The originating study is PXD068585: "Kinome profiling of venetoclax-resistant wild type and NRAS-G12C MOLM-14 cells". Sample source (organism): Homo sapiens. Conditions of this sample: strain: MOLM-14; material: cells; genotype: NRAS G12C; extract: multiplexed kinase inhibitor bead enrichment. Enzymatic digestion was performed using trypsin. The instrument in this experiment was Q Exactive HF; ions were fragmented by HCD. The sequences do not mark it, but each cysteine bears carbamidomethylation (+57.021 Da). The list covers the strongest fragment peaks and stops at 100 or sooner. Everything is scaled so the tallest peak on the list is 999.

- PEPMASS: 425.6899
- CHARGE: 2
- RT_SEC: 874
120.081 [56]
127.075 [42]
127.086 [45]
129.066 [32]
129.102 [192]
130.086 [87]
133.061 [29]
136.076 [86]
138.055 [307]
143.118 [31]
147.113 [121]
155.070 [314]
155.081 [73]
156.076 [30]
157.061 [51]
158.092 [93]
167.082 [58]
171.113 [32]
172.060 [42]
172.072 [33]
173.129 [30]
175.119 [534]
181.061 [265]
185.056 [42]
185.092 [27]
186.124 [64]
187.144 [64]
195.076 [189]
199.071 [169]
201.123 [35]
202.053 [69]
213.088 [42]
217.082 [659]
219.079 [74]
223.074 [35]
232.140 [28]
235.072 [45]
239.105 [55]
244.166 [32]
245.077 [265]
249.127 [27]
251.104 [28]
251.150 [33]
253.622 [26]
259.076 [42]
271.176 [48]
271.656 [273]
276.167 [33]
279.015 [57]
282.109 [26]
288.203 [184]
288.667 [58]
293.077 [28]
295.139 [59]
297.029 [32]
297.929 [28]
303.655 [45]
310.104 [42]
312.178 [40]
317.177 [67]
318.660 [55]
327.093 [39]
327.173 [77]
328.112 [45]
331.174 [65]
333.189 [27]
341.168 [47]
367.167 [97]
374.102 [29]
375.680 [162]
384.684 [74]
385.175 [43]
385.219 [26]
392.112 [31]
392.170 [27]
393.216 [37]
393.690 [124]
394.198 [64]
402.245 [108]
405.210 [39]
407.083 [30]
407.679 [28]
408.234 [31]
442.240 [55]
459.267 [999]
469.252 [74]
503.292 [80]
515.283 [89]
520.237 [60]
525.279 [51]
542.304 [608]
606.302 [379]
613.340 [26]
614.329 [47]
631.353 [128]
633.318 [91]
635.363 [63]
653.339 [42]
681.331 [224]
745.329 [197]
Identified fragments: 158.092 = y1-NH3, 175.119 = y1, 217.082 = a2, 245.077 = b2, 271.176 = y2-NH3, 271.656 = y5-CH4SO++, 288.203 = y2, 295.139 = y5-NH3++, 303.655 = y5++, 328.112 = b3-CH4SO, 374.102 = b3-H2O, 385.219 = y3-NH3, 392.112 = b3, 393.690 = precursor-CH4SO++, 402.245 = y3, 442.240 = y4-NH3, 459.267 = y4, 542.304 = y5-CH4SO, 606.302 = y5
Leading candidate: DEM(ox)GNLR (confidence 98%)
Modifications: oxidation on M3; Chemical formula: C32H55N11O14S; Mass error: +0.2 ppm; Matched intensity: 45%; Cleavages seen: 5 of 6; Protein match: Choline/ethanolamine kinase (CHKB, Q9Y259); Residues: 220-226; Taxon: Homo sapiens; Observed mass: 849.365 Da